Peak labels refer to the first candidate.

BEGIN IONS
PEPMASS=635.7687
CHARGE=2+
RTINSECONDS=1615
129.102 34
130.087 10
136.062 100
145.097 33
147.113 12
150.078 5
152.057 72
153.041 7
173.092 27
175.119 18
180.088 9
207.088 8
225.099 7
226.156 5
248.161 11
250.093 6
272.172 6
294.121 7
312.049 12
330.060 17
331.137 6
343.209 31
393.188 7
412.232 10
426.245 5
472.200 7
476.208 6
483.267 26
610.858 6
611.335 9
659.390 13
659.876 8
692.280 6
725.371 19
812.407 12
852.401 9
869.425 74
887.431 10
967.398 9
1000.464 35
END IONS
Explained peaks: 175.12 y_1 +R, 343.21 y_3 +PA, 967.40 y_9, 173.09 b_2 +TA, 412.23 y_4-H3PO4, 483.27 y_5-H3PO4, 611.34 y_6-H3PO4, 692.28 y_6-NH3, 725.37 y_7-H3PO4, 812.41 y_8-H3PO4, 869.43 y_9-H3PO4, 1000.46 y_10-H3PO4, 145.10 a_2
Rank 1: TAMGSNQAS(+79.97)PAR
Match probability: 0.99
Lower-ranked matches: none found
Share of listed intensity explained: 43%
Bonds covered: 4 of 11
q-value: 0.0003
Protein match: Protein Niban 1 (Niban1, Q3UW53)
Protein positions: 587-598
Organism: Mus musculus

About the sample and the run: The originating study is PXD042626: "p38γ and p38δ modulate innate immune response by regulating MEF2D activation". Organism: Mus musculus. Proteolytic enzyme: trypsin. The instrument used was Q Exactive HF.